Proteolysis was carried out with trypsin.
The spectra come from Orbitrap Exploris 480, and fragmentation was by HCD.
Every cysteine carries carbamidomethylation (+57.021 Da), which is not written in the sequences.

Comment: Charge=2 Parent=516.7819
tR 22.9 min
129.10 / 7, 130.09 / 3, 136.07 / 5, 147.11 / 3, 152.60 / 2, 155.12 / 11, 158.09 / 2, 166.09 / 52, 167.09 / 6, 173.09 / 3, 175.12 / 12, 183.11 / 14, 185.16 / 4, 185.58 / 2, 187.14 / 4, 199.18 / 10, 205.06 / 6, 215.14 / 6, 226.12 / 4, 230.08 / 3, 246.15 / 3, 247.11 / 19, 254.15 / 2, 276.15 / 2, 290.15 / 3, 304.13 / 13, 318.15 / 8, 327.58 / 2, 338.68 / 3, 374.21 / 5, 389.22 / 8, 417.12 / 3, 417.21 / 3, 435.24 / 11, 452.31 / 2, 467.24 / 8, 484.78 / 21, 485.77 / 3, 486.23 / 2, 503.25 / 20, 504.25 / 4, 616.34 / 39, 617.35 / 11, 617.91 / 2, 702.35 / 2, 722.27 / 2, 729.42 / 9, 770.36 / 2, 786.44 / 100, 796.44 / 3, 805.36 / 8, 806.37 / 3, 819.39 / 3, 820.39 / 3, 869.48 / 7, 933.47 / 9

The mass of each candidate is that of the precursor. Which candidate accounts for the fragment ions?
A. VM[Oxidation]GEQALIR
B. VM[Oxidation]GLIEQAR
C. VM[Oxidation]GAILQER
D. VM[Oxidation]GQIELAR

Candidate B, VM[Oxidation]GLIEQAR. b and y ions matched to peaks: 7 for A, 12 for B, 7 for C and 8 for D.

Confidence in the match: strong, 90%
Assigned peaks:
158.09 → y1-NH3
175.12 → y1
183.11 → b2-CH4SO
205.06 → M[Oxidation]G internal
246.15 → y2
247.11 → b2
304.13 → b3
318.15 → M[Oxidation]GL internal
374.21 → y3
389.22 → a4
417.21 → b4
435.24 → y8-CH4SO 2+
467.24 → y8 2+
484.78 → precursor-CH4SO 2+
486.23 → y4-NH3
503.25 → y4
616.34 → y5
729.42 → y6
786.44 → y7
869.48 → y8-CH4SO
933.47 → y8